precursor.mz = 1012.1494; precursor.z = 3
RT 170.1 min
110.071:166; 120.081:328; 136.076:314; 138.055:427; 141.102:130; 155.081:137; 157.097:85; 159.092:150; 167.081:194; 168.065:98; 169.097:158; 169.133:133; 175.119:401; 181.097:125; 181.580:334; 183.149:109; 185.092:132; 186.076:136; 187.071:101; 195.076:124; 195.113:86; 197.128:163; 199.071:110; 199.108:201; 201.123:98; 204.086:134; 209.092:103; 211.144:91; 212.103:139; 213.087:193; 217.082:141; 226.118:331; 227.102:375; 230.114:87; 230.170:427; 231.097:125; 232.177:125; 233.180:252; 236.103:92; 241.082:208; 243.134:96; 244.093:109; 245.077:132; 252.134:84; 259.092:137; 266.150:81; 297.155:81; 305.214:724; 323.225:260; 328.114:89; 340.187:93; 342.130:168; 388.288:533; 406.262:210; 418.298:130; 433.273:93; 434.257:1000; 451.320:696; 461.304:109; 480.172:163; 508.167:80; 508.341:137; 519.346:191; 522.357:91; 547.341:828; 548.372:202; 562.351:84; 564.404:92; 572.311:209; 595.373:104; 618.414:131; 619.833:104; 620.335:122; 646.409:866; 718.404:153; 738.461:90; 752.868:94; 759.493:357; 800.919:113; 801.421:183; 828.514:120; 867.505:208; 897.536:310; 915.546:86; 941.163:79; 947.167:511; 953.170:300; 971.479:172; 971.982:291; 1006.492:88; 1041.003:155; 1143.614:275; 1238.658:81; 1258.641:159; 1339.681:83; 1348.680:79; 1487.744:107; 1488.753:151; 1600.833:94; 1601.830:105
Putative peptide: (+304.21)-ELVLS(+79.97)S(+79.97)PEDLTQDFEEMK(+304.21)R
ID confidence: 99%
Close rivals: none in contention
Mods: a TMTpro tag on the N-terminus, phosphorylation on S5, phosphorylation on S6 and a TMTpro tag on K18
Chemical formula: C113[13C]14H208N26[15N]4O48P2S
Theoretical neutral mass: 3033.4304 Da
Error: -1.3 ppm
Matched intensity: 38%
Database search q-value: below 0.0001
Source protein: Microtubule-associated protein 1A (MAP1A, P78559)
Location: 522-540
Species: Homo sapiens
Measured neutral mass: 3033.426 Da
Order not fixed by the main ion series: P7-D9, T11-Q12, F14-E15, M17-K18
Ions assigned:
  175.119 y_1
  738.461 y_3
  867.505 y_4
  1143.614 y_6
  572.311 y_6 2+
  1258.641 y_7
  1487.744 y_9
  1600.833 y_10
  800.919 y_10 2+
  971.479 y_13 2+
  434.257 b_1
  547.341 b_2
  646.409 b_3
  759.493 b_4
  828.514 b_5-H3PO4
  406.262 a_1
  519.346 a_2
  618.414 a_3
  342.130 int. PED
  120.081 immonium F
  305.214 cleaved tag
  801.421 y_10 2+ 13C
  971.982 y_13 2+ 13C
  1488.753 y_9 13C
  1601.830 y_10 13C

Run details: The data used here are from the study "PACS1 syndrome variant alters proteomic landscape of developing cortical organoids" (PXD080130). Source organism: Homo sapiens. Sample details: material: cortical organoids. Digest: trypsin. Acquisition: HCD on Orbitrap Fusion Lumos.